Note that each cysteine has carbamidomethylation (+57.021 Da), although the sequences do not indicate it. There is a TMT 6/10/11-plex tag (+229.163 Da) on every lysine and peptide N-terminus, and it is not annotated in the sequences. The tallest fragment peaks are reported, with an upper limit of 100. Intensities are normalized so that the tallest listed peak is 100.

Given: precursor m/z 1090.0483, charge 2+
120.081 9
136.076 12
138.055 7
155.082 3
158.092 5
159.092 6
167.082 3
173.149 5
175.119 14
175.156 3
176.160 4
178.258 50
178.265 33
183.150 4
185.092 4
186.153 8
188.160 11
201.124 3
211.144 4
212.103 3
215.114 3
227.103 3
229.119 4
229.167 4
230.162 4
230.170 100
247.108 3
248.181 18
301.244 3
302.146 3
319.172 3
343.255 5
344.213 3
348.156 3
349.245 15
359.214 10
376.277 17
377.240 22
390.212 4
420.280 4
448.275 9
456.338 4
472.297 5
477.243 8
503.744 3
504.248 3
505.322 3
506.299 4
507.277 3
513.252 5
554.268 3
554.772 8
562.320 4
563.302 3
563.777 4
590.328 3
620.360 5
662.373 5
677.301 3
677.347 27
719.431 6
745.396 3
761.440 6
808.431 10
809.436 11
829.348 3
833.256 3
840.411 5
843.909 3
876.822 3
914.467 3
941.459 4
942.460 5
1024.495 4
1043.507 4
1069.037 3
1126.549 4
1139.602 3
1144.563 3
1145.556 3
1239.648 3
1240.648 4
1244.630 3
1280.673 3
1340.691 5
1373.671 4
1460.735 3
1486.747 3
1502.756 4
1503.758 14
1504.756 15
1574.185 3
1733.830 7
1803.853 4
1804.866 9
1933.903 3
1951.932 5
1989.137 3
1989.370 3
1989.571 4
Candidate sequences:
#1 FAGGDYTTTVEAFISASGR (near certain)
Modified residues: only the fixed ones
Chemical formula: C94[13C]4H148N23[15N]O32
Calculated monoisotopic mass: 2178.0796 Da
Matched intensity: 38%
Bond coverage: 12 of 18
Ion assignments: y(1)+ 175.119 | y(3)+ 319.172 | y(4)+ 390.212 | y(5)+ 477.243 | y(6)+ 590.328 | y(8)+ 808.431 | y(14)+ 1502.756 | b(1)+ 377.240 | b(2)+ 448.275 | b(4)+ 562.320 | b(5)+ 677.347 | b(6)+ 840.411 | b(7)+ 941.459 | y(1)-NH3+ 158.092 | y(2)-NH3+ 215.114 | y(3)-NH3+ 302.146 | b(8)-H2O+ 1024.495 | a(1)+ 349.245 | a(2)+ 420.280 | internal EAF 348.156 | F immonium 120.081 | Y immonium 136.076 | cleaved tag 230.170

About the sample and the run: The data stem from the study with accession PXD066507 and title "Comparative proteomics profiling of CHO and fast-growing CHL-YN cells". The sample comes from Cricetulus griseus. Conditions of this sample: tmt channels: CHO-K1-IgG cells, CHL-YN-IgG cells, lung tissue (triplicates); fraction: 12. Proteins were proteolysed with trypsin. These are HCD spectra acquired on Orbitrap Fusion Lumos.